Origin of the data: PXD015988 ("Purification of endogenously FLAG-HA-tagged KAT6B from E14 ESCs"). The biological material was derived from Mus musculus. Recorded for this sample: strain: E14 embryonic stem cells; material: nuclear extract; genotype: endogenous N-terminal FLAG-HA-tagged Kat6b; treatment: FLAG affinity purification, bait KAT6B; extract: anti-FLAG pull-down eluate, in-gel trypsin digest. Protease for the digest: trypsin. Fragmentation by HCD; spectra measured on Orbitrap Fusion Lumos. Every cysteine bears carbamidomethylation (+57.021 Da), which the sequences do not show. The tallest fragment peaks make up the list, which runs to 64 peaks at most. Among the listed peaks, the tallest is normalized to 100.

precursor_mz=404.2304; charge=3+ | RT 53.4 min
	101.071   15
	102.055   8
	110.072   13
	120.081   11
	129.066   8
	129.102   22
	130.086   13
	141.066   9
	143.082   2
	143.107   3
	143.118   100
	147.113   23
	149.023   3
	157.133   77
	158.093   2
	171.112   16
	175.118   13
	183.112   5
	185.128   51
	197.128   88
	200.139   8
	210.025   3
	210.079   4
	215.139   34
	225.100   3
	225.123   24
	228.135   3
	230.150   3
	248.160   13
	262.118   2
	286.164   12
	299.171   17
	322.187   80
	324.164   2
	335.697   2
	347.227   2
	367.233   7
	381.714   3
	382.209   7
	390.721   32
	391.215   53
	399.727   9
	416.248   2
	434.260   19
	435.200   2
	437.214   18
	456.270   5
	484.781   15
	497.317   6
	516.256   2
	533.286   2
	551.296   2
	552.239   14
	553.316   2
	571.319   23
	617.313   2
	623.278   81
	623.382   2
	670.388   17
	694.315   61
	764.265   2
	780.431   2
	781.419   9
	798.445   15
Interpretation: ELGIQVHSVTK
Confidence in the match: 99%
Modified residues: none; Elemental formula: C53H91N15O17; Calculated monoisotopic mass: 1209.6717 Da; Precursor error: -2.0 ppm; Matched intensity: 37%; Bond coverage: 9 of 10; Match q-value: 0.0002; Taxon: Mus musculus; Precursor neutral mass: 1209.669 Da
Matched peaks: 147.113 y1, 248.160 y2, 347.227 y3, 434.260 y4, 571.319 y5, 286.164 y5(2+), 670.388 y6, 335.697 y6(2+), 798.445 y7, 399.727 y7(2+), 456.270 y8(2+), 484.781 y9(2+), 129.102 y1-H2O, 130.086 y1-NH3, 230.150 y2-H2O, 416.248 y4-H2O, 780.431 y7-H2O, 781.419 y7-NH3, 390.721 y7-H2O(2+), 391.215 y7-NH3(2+), 225.123 b2-H2O, 102.055 a1, 215.139 a2, 299.171 internal GIQ, 324.164 internal VHS, 101.071 imm Q, 110.072 imm H